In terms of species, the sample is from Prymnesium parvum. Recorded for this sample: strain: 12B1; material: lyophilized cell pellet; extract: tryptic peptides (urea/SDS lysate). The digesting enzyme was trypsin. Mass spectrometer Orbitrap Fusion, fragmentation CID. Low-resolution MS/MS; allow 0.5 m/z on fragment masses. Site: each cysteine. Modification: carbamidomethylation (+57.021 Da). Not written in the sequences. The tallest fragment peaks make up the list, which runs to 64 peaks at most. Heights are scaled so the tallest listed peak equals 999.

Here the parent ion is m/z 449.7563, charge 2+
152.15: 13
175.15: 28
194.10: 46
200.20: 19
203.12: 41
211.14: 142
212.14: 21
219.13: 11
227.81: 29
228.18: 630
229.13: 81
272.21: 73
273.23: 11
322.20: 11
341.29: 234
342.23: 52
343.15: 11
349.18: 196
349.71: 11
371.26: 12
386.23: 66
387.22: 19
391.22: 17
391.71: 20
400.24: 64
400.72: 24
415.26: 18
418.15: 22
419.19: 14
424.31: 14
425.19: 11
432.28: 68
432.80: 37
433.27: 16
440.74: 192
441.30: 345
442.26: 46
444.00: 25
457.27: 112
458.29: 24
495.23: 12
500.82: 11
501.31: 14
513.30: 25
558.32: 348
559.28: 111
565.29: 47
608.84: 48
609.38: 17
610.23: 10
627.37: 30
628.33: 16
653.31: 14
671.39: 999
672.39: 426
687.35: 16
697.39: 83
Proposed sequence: VQLTANPR
Confidence: 0.99
Lower-ranked matches: n/a
Modifications: none
Elemental formula: C38H67N13O12
Calculated mass: 897.5032 Da
Explained intensity: 71%
Protein: NAD-dependent epimerase/dehydratase domain-containing protein (AB1Y20_016626, A0AB34ID10)
Residues: 369-376
Organism: Prymnesium parvum
Order not fixed by the main ion series: none
What each peak is: 175.15 = y1 | 211.14 = b2-NH3 | 228.18 = b2 | 272.21 = y2 | 341.29 = b3 | 386.23 = y3 | 387.22 = y3 iso1 | 400.24 = y7++ | 440.74 = prec-H2O++ | 442.26 = b4 | 457.27 = y4 | 458.29 = y4 iso1 | 513.30 = b5 | 558.32 = y5 | 559.28 = y5 iso1 | 627.37 = b6 | 628.33 = b6 iso1 | 671.39 = y6 | 672.39 = y6 iso1